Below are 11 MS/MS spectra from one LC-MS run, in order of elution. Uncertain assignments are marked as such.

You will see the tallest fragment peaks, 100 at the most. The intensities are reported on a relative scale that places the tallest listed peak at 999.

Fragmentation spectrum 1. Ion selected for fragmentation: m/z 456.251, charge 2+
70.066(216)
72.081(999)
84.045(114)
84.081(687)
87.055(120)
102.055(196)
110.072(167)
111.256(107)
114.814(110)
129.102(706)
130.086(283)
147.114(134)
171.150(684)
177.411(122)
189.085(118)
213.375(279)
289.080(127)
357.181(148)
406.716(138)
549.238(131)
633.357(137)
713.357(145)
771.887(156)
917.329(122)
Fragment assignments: none
Candidate: no reliable match

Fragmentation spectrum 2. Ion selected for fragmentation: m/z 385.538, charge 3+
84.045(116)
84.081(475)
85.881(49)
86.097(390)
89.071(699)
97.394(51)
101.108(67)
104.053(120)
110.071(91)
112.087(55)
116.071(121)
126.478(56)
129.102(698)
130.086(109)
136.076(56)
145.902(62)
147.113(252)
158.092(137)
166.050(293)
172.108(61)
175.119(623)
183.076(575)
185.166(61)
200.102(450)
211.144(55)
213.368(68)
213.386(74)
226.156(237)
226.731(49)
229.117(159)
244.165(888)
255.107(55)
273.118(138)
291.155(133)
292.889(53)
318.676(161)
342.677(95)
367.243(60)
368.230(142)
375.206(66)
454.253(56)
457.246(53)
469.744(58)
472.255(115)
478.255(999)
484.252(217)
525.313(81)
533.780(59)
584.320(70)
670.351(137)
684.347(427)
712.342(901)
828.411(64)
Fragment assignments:
147.113: y1
244.165: y2
375.206: y3
472.255: y4
478.255: y8(2+)
200.102: b2
129.102: y1-H2O
130.086: y1-NH3
226.156: y2-H2O
469.744: y8-NH3(2+)
183.076: b2-NH3
172.108: a2
484.252: internal PTRE
712.342: internal PTREPM
84.045: imm E-H2O
84.081: imm K-NH3
101.108: imm K
104.053: imm M
112.087: imm R-NH3
Candidate: AQPTREPMPK
Probability: 0.95
Competing matches: -
Bond coverage: 5 of 9 | Residues whose order the peaks leave open: A1-Q2, P3-E6

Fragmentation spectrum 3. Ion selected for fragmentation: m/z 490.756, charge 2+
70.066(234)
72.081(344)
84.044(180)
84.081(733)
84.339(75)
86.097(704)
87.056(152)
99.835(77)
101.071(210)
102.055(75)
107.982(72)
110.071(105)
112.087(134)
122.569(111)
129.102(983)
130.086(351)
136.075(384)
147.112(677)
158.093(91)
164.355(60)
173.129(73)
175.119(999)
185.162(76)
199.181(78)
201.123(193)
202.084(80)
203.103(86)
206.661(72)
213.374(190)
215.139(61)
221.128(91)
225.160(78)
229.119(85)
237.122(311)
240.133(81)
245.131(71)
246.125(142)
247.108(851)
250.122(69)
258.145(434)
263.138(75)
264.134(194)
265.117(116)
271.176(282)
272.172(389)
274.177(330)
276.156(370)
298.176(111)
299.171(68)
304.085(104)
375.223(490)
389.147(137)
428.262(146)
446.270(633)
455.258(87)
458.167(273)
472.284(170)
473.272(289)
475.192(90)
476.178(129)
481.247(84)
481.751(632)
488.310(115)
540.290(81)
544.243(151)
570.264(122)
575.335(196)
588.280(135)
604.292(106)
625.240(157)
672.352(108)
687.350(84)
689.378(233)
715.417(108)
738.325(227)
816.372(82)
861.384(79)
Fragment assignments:
147.112: y1
276.156: y2
375.223: y3
488.310: y4
575.335: y5
689.378: y6
129.102: y1-H2O
130.086: y1-NH3
258.145: y2-H2O
672.352: y6-NH3
389.147: b3-NH3
475.192: b4-H2O
476.178: b4-NH3
588.280: b5-H2O
687.350: b6-H2O
101.071: a1
264.134: a2
481.751: precursor-H2O(2+)
72.081: imm V
84.044: imm E-H2O
84.081: imm K-NH3
86.097: imm L/I
87.056: imm N
102.055: imm E
136.075: imm Y
Candidate: QYNSIVEK
Probability: 0.98
Competing matches: -
Bond coverage: 6 of 7 | Residues whose order the peaks leave open: Q1-Y2

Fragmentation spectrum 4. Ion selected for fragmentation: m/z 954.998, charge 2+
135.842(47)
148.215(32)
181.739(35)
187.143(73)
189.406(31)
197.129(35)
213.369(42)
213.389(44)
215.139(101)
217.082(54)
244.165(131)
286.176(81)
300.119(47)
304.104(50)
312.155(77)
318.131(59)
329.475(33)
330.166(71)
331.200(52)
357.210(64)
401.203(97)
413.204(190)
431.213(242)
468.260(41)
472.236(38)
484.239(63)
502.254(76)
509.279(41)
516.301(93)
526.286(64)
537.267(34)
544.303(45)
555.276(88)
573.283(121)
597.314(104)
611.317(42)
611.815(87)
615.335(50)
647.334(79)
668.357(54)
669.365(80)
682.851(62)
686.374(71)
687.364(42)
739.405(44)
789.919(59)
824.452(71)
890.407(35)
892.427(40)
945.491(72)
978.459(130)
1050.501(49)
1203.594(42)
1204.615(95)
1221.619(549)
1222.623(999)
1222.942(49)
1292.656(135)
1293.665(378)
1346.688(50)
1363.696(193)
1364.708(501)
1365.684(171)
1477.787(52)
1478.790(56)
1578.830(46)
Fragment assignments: none
Candidate: no reliable match
A peptide near this m/z would explain some peaks: LTDTIAAPNADVKEHSPK (2+), giving b2 215.139, y2 244.165, b3 330.166, y3 331.200, b4 431.213, y4 468.260, b6 615.335, b7 686.374, y11 1221.619, y12 1292.656, y13 1363.696

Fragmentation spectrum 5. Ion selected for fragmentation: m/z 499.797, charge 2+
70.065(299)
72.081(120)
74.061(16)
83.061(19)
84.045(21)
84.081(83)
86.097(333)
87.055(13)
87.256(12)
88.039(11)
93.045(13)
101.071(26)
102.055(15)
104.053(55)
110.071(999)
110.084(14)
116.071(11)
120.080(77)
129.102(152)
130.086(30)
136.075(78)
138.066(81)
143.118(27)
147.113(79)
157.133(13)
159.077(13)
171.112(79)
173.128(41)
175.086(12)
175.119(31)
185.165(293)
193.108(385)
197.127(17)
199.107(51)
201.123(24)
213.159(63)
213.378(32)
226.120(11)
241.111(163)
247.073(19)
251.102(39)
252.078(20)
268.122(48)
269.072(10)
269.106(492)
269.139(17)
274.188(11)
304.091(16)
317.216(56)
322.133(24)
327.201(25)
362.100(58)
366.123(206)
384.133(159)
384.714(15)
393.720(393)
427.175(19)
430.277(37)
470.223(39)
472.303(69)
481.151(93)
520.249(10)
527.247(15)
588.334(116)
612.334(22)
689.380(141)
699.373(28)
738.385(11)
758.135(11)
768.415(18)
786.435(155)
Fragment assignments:
147.113: y1
317.216: y3
588.334: y6
689.380: y7
786.435: y8
393.720: y8(2+)
213.159: b2
129.102: y1-H2O
130.086: y1-NH3
768.415: y8-H2O
384.714: y8-H2O(2+)
185.165: a2
470.223: internal PTGVD
527.247: internal PTGVDG
70.065: imm P
72.081: imm V
74.061: imm T
84.081: imm K-NH3
86.097: imm L/I
88.039: imm D
Candidate: LVPTGVDGIK
Probability: 0.80
Competing matches: -

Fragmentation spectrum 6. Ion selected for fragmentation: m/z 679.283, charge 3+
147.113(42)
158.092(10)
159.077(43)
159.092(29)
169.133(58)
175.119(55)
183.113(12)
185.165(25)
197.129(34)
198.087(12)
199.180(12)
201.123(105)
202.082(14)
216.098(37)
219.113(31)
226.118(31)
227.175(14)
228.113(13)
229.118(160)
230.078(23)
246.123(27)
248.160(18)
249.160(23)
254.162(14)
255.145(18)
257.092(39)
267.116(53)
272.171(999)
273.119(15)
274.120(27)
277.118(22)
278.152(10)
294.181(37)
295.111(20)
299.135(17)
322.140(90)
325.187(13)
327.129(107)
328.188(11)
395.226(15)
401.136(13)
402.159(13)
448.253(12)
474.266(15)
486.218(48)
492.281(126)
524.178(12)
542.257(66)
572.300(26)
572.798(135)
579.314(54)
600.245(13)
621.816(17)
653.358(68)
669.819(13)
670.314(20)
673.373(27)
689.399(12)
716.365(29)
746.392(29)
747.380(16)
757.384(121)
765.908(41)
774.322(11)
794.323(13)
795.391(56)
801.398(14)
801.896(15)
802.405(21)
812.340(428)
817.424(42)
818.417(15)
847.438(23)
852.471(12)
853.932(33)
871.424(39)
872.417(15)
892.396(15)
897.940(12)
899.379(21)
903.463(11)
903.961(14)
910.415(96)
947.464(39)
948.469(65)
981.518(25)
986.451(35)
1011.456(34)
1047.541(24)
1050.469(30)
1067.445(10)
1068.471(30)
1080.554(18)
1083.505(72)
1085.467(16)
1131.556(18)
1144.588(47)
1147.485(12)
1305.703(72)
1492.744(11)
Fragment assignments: none
Candidate: no reliable match

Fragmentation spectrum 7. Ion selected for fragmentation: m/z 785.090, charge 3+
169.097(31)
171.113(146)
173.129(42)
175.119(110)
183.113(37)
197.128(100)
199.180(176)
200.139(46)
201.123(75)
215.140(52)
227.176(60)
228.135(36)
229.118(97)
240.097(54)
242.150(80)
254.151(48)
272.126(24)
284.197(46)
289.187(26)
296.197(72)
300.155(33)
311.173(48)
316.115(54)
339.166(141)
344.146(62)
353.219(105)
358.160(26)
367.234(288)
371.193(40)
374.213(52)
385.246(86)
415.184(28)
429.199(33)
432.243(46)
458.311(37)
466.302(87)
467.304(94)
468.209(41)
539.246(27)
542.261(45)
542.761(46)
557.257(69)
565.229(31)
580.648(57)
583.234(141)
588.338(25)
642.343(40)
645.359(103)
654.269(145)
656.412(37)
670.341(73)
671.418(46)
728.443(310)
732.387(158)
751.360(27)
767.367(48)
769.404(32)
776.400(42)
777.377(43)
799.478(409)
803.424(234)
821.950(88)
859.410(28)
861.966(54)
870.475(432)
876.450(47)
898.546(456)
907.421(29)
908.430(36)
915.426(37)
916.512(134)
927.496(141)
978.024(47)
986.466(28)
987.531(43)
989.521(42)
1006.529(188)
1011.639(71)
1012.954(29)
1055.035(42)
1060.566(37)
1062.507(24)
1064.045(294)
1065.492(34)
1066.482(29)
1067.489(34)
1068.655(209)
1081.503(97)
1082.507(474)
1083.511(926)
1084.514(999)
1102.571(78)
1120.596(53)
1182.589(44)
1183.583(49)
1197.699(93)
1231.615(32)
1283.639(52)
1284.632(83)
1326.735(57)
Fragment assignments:
175.119: y1
821.950: y15(2+)
870.475: y16(2+)
927.496: y17(2+)
978.024: y18(2+)
1006.529: y19(2+)
1064.045: y20(2+)
1120.596: y21(2+)
227.176: b2
861.966: y16-NH3(2+)
1055.035: y20-H2O(2+)
199.180: a2
Candidate: ILDGTNPPYISLGGTPPSEIRR
Probability: 0.90
Competing matches: -
Bond coverage: 8 of 21 | Residues whose order the peaks leave open: P8-R21

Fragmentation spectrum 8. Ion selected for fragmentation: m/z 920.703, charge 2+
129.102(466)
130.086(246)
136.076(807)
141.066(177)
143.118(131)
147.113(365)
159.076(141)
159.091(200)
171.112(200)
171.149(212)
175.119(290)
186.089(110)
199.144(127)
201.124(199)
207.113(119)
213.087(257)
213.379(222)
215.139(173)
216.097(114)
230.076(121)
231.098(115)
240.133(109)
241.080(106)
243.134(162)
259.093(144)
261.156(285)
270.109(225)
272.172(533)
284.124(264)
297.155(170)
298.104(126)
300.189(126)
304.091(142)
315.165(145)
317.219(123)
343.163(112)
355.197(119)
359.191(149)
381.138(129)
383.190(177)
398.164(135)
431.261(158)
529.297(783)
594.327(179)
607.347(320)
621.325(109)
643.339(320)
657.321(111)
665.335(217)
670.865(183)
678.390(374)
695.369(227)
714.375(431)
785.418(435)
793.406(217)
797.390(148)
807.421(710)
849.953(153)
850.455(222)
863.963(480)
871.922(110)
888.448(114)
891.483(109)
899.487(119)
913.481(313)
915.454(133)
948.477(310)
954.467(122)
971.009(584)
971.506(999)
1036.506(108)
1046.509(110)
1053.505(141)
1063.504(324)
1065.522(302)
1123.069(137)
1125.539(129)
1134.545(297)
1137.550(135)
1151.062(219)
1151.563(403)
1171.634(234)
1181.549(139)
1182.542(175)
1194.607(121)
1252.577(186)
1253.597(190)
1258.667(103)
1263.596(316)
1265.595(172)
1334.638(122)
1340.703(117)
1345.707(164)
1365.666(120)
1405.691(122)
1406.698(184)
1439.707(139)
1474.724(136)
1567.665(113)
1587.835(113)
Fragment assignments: none
Candidate: no reliable match

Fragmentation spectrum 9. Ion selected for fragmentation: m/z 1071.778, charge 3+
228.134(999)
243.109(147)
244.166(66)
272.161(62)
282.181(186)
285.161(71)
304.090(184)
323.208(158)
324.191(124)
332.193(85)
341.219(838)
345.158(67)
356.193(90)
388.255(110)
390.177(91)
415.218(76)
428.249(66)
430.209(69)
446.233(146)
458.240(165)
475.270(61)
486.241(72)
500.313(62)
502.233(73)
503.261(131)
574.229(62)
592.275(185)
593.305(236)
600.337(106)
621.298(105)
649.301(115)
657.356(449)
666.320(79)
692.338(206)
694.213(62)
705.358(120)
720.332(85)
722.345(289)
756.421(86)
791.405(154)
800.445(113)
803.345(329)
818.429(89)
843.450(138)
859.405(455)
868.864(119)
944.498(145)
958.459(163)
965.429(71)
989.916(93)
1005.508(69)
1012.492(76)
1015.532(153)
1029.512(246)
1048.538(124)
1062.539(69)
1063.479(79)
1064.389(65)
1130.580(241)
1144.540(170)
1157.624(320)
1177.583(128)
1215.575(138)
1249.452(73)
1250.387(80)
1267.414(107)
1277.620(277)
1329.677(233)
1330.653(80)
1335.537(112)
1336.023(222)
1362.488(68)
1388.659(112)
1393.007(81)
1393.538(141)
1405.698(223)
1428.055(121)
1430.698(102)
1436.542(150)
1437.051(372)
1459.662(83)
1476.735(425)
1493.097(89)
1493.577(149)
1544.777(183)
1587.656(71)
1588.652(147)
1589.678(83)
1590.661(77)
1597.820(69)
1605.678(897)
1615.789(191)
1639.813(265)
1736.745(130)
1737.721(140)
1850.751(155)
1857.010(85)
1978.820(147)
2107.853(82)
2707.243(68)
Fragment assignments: none
Candidate: no peptide assigned

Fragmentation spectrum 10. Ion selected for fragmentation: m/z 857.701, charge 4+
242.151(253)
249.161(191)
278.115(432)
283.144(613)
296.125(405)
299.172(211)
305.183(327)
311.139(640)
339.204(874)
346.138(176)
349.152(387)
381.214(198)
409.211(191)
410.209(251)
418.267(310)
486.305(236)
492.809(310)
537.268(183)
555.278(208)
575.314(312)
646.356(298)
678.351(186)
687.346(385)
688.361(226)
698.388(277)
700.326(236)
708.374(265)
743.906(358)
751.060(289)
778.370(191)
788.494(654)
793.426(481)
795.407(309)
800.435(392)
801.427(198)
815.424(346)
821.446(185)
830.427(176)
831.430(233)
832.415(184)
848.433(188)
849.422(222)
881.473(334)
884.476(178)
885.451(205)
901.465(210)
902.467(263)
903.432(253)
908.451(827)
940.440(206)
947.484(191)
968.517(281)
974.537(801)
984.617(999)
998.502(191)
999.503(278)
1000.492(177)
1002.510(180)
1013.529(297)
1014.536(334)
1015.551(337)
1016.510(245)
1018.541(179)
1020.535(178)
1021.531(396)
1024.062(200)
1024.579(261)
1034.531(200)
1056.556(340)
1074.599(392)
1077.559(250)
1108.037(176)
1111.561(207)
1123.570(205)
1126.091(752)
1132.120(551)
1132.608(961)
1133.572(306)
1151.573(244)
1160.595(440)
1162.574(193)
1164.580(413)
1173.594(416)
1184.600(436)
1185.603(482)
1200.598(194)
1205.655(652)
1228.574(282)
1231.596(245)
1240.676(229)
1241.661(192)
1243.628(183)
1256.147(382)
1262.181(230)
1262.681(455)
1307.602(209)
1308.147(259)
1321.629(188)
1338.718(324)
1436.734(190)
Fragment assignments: none
Candidate: no reliable match

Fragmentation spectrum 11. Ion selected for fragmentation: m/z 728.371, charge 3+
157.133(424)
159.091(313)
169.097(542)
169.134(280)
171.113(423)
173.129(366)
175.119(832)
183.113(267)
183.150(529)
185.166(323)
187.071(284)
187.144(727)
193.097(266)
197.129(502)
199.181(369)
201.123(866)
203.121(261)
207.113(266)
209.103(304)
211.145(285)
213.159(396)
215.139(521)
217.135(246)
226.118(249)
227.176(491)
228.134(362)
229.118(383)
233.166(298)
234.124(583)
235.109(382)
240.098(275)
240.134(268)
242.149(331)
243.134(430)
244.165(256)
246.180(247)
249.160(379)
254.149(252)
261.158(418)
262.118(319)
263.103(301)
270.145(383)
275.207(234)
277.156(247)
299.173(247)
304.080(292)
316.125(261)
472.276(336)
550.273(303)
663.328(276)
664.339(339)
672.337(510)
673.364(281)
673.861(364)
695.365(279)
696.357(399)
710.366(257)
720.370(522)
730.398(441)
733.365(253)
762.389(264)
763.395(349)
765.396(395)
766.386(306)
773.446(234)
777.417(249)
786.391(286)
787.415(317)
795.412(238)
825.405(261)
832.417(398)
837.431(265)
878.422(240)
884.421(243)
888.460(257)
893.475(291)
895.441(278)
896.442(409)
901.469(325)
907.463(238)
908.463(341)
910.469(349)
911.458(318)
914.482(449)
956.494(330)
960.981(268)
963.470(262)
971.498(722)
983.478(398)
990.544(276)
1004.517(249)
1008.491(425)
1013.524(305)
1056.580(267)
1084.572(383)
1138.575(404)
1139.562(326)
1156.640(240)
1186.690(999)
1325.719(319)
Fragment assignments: none
Candidate: unassigned

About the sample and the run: organism=Maribacter sp. MAR_2009_72. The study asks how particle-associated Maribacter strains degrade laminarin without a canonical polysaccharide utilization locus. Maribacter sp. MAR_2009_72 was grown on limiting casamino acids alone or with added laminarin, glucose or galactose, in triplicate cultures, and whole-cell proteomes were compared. Sample conditions: strain: MAR_2009_72 (DSM 29384); material: cells; medium: HaHa_100V with 0.3 g/L casamino acids; treatment: galactose; dose: 2 g/L; time: harvest at OD600 0.25. The protease here was trypsin. Precursors were fragmented using HCD; instrument: Q Exactive HF.